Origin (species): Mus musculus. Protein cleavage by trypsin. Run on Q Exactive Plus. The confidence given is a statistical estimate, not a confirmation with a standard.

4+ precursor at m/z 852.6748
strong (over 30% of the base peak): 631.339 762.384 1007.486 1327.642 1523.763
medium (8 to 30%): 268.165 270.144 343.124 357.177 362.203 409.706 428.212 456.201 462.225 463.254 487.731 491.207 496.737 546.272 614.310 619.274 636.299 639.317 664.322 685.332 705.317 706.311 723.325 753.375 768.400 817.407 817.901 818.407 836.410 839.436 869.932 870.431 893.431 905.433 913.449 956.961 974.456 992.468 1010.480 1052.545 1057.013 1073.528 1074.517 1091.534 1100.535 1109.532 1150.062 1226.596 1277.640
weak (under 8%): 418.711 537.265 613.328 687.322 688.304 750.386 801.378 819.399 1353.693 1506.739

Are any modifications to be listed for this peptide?
Reportable modification: yes; propionamide on C23.

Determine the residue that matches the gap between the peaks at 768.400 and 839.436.
The gap is 71.036, which matches alanine (A), residue mass 71.037.

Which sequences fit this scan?
QSSGLYSLSSVVSVTSSSQPVTC(+71.04)NVAHPATNTK
Conf.: 90%
Competing matches: none in contention

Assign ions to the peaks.
362.203 = y3, 463.254 = y4, 631.339 = y6, 768.400 = y7, 839.436 = y8, 1052.545 = y10, 1226.596 = y11, 1327.642 = y12, 664.322 = y12++, 1523.763 = y14, 762.384 = y14++, 869.932 = y16++, 913.449 = y17++, 956.961 = y18++, 1007.486 = y19++, 1057.013 = y20++, 1100.535 = y21++, 1150.062 = y22++, 636.299 = b6, 723.325 = b7, 836.410 = b8, 1010.480 = b10, 613.328 = y6-H2O, 614.310 = y6-NH3, 750.386 = y7-H2O, 1506.739 = y14-NH3, 753.375 = y14-H2O++, 817.407 = y15-H2O++, 817.901 = y15-NH3++, 343.124 = b4-NH3, 619.274 = b6-NH3, 705.317 = b7-H2O, 706.311 = b7-NH3, 818.407 = b8-H2O, 905.433 = b9-H2O, 992.468 = b10-H2O, 1091.534 = b11-H2O, 1277.640 = b13-H2O, 270.144 = PAT internal, 685.332 = PVTC(+71.04)NV internal, 870.431 = y16++ iso1

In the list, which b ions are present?
b6, b7, b8 and b10.